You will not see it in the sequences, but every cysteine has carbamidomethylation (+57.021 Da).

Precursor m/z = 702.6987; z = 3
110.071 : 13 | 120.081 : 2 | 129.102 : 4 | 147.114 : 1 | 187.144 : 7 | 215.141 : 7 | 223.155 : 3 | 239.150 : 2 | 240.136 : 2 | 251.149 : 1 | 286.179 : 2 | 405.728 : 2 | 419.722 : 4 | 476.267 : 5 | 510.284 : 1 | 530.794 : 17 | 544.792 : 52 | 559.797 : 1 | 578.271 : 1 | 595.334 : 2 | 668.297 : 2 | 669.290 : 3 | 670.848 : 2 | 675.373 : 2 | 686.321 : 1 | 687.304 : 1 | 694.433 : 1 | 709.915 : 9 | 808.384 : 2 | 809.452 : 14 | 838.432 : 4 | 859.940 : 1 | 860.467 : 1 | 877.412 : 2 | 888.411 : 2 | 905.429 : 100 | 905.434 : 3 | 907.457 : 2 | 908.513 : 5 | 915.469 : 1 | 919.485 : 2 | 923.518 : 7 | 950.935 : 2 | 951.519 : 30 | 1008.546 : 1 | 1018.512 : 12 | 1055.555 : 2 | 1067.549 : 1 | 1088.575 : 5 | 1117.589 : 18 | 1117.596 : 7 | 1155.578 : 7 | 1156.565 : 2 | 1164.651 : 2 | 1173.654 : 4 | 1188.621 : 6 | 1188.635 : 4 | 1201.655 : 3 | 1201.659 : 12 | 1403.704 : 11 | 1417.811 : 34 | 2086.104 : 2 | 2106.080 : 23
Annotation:
y7	905.429
b9^2	544.792
b8	951.519
precursor	2106.080
imm(H)	110.071
y8	1018.512
b10	1201.659
a8	923.518
y9	1155.578
b9	1088.575
b8^2	476.267
b7^2	419.722
b7	838.432
LH-28 internal	223.155
y6	808.384
b6	675.373
y7-17	888.411
LH internal	251.149
Match: HRLGPNYLHIPVNCPYR
Confidence: very likely, 90%
Modifications: only the fixed ones
Precursor mass error: +0.1 ppm
Share of listed intensity explained: 59%
Bond coverage: 6 of 16
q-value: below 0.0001
Protein: Catalase (CAT, P04040)
Residues: 364-380
Organism: Homo sapiens
Neutral mass: 2105.074 Da

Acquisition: The study's record names Homo sapiens and Trypanosoma cruzi cruzi. Enzymatic digestion was performed using trypsin. The data come from TripleTOF 6600.